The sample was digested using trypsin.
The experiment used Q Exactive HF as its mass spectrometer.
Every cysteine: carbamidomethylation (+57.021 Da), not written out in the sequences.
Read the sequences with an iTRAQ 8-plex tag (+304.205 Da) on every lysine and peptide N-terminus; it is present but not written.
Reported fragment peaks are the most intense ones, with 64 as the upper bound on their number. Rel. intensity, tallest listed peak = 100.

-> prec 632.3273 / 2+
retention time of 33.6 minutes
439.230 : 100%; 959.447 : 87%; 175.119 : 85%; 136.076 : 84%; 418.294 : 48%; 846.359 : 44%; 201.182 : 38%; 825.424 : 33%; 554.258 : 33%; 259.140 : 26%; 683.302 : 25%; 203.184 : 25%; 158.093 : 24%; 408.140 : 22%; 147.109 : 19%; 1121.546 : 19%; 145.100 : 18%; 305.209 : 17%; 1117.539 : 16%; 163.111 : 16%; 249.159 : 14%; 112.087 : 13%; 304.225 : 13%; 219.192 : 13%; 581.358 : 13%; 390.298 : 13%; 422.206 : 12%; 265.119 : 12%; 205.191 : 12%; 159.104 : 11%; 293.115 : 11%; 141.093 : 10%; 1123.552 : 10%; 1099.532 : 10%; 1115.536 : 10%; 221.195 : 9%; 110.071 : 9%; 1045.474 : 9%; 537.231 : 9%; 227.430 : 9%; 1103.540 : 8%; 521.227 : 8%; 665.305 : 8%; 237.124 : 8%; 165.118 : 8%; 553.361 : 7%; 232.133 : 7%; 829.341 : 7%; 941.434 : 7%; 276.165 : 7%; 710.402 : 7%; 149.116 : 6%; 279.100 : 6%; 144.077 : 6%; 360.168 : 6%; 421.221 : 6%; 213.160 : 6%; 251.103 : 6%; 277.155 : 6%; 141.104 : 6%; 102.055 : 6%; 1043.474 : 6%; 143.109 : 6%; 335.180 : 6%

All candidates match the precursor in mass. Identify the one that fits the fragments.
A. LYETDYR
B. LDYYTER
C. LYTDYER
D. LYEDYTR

Answer: D
Number of matched b and y ions: 7 for A, 3 for B, 5 for C and 10 for D.

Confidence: confident
Fragment ions:
439.230  y3
175.119  y1
136.076  Y immonium
418.294  b1
846.359  y6
825.424  b4
554.258  y4
259.140  y2-NH3
683.302  y5
158.093  y1-NH3
408.140  int YED
305.209  whole tag
112.087  R-NH3 immonium
581.358  b2
390.298  a1
422.206  y3-NH3
265.119  int YT
293.115  int YE
537.231  y4-NH3
237.124  int YT-CO
553.361  a2
829.341  y6-NH3
276.165  y2
710.402  b3
421.221  y3-H2O
102.055  E immonium